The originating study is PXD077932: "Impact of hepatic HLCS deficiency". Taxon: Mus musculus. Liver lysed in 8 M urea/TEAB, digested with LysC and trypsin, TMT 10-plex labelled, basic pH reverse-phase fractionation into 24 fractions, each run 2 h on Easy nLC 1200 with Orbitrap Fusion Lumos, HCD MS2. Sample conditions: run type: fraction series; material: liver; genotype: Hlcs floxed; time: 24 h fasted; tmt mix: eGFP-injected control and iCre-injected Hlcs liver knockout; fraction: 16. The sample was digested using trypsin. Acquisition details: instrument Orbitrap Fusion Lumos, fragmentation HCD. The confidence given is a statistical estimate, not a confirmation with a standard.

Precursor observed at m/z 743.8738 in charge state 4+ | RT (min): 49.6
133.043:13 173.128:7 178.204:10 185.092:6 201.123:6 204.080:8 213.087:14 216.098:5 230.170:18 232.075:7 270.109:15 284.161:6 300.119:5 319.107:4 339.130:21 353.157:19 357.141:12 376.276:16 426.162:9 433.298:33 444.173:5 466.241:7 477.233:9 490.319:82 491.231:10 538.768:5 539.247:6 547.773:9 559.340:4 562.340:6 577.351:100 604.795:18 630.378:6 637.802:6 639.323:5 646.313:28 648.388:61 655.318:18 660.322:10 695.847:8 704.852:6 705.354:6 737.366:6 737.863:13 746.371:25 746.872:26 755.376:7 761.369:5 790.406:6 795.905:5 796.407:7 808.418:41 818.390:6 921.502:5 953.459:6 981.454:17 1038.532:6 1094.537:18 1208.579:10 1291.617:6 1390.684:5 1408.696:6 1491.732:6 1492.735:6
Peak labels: y1 at 376.276, y2 at 433.298, y3 at 490.319, y4 at 577.351, y5 at 648.388, y6 at 808.418, y7 at 921.502, y11++ at 639.323, b2 at 216.098, b3 at 353.157, b4 at 466.241, b6 at 660.322, b7 at 761.369, b8 at 818.390, b9 at 981.454, b9++ at 491.231, b10 at 1094.537, b10++ at 547.773, b11 at 1208.579, b11++ at 604.795, b12++ at 655.318, b13 at 1408.696, b13++ at 704.852, b14++ at 755.376, y4-H2O at 559.340, y5-H2O at 630.378, y6-H2O at 790.406, b10-H2O++ at 538.768, b12-H2O at 1291.617, b12-H2O++ at 646.313, b13-H2O at 1390.684, b13-H2O++ at 695.847, b14-H2O at 1491.732, b14-H2O++ at 746.371, b15-H2O++ at 795.905, a9 at 953.459, TV-CO internal at 173.128, SP internal at 185.092, TV internal at 201.123, C(cam)A-CO internal at 204.080, PD internal at 213.087, C(cam)A internal at 232.075, PDG internal at 270.109, VSP internal at 284.161, SPD internal at 300.119, C(cam)AS internal at 319.107, SPDG internal at 357.141, imm. C(cam) at 133.043, intact tag at 230.170, b13++ isotope at 705.354, b14-H2O++ isotope at 746.872, b15-H2O++ isotope at 796.407, b14-H2O isotope at 1492.735
Call: TNHIGHTGYLNTVTVSPDGSLC(cam)ASGGK(tmt)
Confidence: 0.99
Also possible: none in contention
Modified residues: carbamidomethylation on C22 and a TMT 6/10/11-plex tag on K27
Chemical formula: C123[13C]4H203N36[15N]O43S
Share of listed intensity explained: 89%
Bonds covered: 20 of 26
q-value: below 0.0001
Source protein: Small ribosomal subunit protein RACK1 (Rack1, P68040)
Order taken from the database: T1-N2, G5-H6, V15-S16, P17-S20